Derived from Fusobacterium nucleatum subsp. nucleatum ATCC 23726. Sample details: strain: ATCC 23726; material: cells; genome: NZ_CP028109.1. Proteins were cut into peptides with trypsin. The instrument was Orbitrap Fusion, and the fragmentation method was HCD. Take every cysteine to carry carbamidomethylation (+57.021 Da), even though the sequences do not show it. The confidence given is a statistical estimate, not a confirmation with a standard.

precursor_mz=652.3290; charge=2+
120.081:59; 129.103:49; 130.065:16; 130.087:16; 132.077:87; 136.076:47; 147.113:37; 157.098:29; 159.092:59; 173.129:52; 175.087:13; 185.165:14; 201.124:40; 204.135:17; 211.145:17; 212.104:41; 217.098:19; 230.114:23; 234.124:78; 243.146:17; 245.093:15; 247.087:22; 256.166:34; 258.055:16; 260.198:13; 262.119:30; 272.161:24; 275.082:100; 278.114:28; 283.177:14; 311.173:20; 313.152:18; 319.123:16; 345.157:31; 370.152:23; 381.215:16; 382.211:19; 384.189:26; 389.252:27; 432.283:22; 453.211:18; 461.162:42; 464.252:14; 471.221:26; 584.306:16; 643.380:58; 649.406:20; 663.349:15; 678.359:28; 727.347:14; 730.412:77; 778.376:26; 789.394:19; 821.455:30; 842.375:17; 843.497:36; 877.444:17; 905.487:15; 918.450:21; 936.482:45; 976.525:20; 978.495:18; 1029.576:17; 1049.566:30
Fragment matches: 147.113 is y1, 260.198 is y2, 432.283 is y4, 643.380 is y6, 730.412 is y7, 843.497 is y8, 1029.576 is y9, 275.082 is b2, 461.162 is b3, 129.103 is y1-H2O, 130.087 is y1-NH3, 258.055 is b2-NH3, 247.087 is a2, 313.152 is PNT internal, 384.189 is PNTA internal, 159.092 is imm W
Match: NCWISPNTAIK [99%]
Theoretical neutral mass: 1302.6391 Da
Mass error: +3.4 ppm
Backbone bonds with an ion: 7 of 10
From protein: Putative UDP-3-O-[3-hydroxymyristoyl] glucosamine N-acyltransferase (lpxD2, D5RFG9)
Observed mass: 1302.643 Da
Order not shown by the fragments: N1-C2, P6-N7, T8-A9
Probable second peptide in the scan: VGVLDGDFINKK [z=2] - 157.098 is b2, 256.166 is b3, 389.252 is y3, 649.406 is y5, 821.455 is y7, 936.482 is y8, 1049.566 is y9